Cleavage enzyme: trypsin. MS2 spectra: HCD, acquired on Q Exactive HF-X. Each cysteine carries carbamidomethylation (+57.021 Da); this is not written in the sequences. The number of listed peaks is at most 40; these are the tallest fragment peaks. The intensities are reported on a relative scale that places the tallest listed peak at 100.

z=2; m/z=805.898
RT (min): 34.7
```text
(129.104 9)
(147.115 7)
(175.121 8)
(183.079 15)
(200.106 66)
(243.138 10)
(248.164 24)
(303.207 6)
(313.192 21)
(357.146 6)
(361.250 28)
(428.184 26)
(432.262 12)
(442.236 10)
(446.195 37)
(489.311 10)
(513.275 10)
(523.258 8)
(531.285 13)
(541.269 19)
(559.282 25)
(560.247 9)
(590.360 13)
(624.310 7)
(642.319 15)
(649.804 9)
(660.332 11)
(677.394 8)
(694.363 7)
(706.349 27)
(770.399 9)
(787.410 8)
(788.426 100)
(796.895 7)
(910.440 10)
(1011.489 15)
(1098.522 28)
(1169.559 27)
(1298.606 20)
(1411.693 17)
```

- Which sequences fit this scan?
  AQLEASTSEFDREK (confidence 99%)

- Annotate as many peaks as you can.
  y1-H2O = 129.104, y1 = 147.115, b2-NH3 = 183.079, b2 = 200.106, int(LE) = 243.138, b3 = 313.192, y3 = 432.262, b4 = 442.236, b5 = 513.275, y11++ = 649.804, y5 = 694.363, y12++ = 706.349, prec-H2O++ = 796.895, y7 = 910.440, y8 = 1011.489, y9 = 1098.522, y10 = 1169.559, y11 = 1298.606, y12 = 1411.693

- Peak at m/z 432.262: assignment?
  The peak at m/z 432.262 belongs to y3, i.e. the last 3 residues (REK), charge 1+.

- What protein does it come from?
  Chaperonin GroEL (groL, A0A1D2LTB7, Brochothrix thermosphacta), residues 349 to 362.

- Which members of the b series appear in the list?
  b2, b3, b4 and b5.

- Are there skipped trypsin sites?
  Yes: after R12 (1 in all).